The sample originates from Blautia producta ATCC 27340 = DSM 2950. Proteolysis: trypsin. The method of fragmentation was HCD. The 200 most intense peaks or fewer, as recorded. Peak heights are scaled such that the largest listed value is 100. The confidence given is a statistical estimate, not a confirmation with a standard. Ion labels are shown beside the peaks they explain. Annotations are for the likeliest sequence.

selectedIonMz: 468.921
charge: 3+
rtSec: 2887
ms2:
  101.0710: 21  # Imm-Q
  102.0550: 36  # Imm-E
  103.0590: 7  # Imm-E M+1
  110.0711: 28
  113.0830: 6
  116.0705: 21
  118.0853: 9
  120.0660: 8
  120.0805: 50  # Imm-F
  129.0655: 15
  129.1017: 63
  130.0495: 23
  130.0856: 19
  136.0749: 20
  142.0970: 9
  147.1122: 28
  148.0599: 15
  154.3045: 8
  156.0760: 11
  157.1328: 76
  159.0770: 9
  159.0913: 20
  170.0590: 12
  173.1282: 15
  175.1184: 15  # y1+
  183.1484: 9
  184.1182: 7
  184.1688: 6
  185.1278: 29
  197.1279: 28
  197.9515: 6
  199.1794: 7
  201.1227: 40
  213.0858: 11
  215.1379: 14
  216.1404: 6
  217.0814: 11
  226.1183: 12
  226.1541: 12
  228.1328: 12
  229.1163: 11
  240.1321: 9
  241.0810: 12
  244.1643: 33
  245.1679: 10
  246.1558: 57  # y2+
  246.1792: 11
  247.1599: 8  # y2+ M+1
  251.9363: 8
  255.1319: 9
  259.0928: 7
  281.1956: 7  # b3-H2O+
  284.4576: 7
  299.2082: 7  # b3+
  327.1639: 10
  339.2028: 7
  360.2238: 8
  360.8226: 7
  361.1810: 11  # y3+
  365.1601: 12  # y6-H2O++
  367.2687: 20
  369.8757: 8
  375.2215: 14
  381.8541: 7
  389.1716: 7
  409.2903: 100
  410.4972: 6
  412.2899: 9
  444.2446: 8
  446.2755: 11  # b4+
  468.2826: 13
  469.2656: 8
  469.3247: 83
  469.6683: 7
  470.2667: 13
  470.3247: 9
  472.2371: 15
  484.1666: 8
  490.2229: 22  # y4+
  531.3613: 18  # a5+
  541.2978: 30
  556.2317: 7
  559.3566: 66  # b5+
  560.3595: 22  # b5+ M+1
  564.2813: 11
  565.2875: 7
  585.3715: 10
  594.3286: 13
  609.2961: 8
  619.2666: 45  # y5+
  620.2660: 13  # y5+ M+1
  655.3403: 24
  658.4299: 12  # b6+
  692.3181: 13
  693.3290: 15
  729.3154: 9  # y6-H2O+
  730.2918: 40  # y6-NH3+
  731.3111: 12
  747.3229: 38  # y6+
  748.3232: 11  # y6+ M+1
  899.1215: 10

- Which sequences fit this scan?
  KAVFLVQEEDAR
Match confidence: 99%

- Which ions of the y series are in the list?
  y1, y2, y3, y4, y5 and y6.